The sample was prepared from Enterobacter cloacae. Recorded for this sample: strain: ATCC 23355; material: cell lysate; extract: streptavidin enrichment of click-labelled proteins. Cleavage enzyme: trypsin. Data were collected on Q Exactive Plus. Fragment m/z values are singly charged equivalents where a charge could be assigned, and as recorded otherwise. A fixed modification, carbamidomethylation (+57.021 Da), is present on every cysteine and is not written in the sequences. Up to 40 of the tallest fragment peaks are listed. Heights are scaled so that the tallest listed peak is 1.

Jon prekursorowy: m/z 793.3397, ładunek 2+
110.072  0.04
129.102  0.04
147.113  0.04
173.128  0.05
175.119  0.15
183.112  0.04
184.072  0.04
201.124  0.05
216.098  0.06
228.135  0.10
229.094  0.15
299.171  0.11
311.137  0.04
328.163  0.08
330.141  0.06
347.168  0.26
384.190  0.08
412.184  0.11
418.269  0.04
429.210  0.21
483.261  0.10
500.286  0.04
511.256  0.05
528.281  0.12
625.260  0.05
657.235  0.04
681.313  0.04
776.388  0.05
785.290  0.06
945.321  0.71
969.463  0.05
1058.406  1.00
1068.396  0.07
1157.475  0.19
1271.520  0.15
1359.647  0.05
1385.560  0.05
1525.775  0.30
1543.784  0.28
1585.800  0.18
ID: VTNNVICCYDGDR
Confidence: 99%
Calculated monoisotopic mass: 1584.6661 Da
Explained intensity: 69%
Backbone bonds with an ion: 9 of 12
Protein match: DNA primase (dnaG, A0A6S5JS46)
Protein positions: 300-312
Protein's organism: Enterobacter cloacae
Measured neutral mass: 1584.665 Da
Fragment ions: 173.128 is a2 | 175.119 is y1 | 183.112 is b2-H2O | 201.124 is b2 | 216.098 is TN internal | 229.094 is NN internal | 328.163 is NNV internal | 330.141 is y3-NH3 | 347.168 is y3 | 412.184 is b4-NH3 | 429.210 is b4 | 500.286 is a5 | 511.256 is b5-NH3 | 528.281 is b5 | 625.260 is y5 | 785.290 is y6 | 945.321 is y7 | 1058.406 is y8 | 1157.475 is y9 | 1271.520 is y10 | 1385.560 is y11